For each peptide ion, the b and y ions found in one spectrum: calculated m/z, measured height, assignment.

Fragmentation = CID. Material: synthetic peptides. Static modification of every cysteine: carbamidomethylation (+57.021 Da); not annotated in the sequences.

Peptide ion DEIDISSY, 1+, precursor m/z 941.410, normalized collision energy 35
(356.145, 2) "y3";
(358.161, 11) "b3";
(469.229, 7) "y4";
(473.188, 56) "b4";
(584.256, 10) "y5";
(586.272, 100) "b5";
(673.304, 54) "b6";
(697.340, 11) "y6";
(760.336, 48) "b7"

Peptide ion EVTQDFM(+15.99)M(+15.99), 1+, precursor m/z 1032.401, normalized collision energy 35
(313.089, 23) "y2";
(460.157, 29) "y3";
(573.251, 3) "b5";
(575.184, 36) "y4";
(703.243, 33) "y5";
(720.320, 16) "b6";
(804.290, 100) "y6";
(867.355, 28) "b7"

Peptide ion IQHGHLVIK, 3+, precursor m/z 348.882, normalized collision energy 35
(130.602, 3) "y2++";
(147.113, 5) "y1";
(236.678, 3) "y4++";
(242.150, 15) "b2";
(260.197, 4) "y2";
(287.148, 10) "b5++";
(305.208, 5) "y5++";
(333.719, 7) "y6++";
(359.265, 5) "y3";
(379.209, 4) "b3";
(393.224, 10) "b7++";
(402.248, 100) "y7++";
(436.230, 2) "b4";
(449.767, 8) "b8++";
(466.277, 4) "y8++";
(472.349, 8) "y4";
(573.289, 2) "b5";
(666.430, 2) "y6"

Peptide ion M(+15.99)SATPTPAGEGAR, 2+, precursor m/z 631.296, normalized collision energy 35
(235.075, 12) "b2";
(303.178, 3) "y3";
(306.112, 11) "b3";
(407.159, 36) "b4";
(428.220, 5) "y9++";
(478.743, 3) "y10++";
(489.242, 6) "y5";
(504.212, 3) "b5";
(514.262, 38) "y11++";
(560.279, 3) "y6";
(605.260, 16) "b6";
(657.331, 17) "y7";
(758.379, 2) "y8";
(773.350, 3) "b8";
(855.432, 100) "y9";
(956.480, 30) "y10";
(959.414, 5) "b10";
(1027.517, 6) "y11";
(1087.472, 3) "b12"